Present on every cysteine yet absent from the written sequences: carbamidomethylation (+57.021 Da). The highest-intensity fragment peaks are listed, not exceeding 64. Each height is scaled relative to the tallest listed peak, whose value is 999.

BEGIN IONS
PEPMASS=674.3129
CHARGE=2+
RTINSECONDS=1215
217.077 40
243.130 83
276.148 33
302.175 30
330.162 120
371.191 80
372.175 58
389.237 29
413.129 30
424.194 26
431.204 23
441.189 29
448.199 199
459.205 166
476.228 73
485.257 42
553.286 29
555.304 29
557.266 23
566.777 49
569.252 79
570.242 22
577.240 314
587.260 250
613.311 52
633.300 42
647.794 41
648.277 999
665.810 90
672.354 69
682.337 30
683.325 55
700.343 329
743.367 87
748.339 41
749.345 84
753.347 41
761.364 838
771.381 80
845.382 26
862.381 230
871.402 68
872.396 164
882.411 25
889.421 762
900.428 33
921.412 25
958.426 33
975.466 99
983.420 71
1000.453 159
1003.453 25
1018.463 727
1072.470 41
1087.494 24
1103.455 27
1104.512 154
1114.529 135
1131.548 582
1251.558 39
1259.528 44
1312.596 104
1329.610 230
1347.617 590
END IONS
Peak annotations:
ion	m/z
b2	217.077
y2	276.148
b3	330.162
int. LEQ	371.191
y7-H2O++	372.175
b4-H2O	441.189
y4	448.199
b4	459.205
y10-H2O++	557.266
b5-H2O	569.252
b5-NH3	570.242
y5	577.240
b5	587.260
y6	648.277
prec-NH3++	665.810
a6	672.354
b6-H2O	682.337
b6-NH3	683.325
b6	700.343
y7	761.364
b7	771.381
y8-H2O	871.402
y8-NH3	872.396
b8-H2O	882.411
y8	889.421
b8	900.428
y9-H2O	1000.453
y9	1018.463
b10	1072.470
y10-NH3	1114.529
y10	1131.548
prec	1347.617
Candidate sequences: {"SELEQIAEGDEK": "99%"}
Theoretical neutral mass: 1346.6202 Da | Precursor mass error: -6.6 ppm | Bonds covered: 8 of 11 | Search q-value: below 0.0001 | Protein's organism: Periconia digitata | Measured neutral mass: 1346.611 Da
Further peaks fit a co-eluting peptide: IEELNDDETLR, charge 2, m/z 673.82; its peaks: b2 243.130, b4 485.257, y6 748.339, y7 862.381, y8 975.466, y9 1104.512

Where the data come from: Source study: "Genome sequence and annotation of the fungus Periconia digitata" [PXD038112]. Sample species: Periconia digitata. The sample: strain: Y3 (CNCM I-4278); material: mycelium. Peptides were generated by digestion with trypsin. Note that the instrument was timsTOF Pro.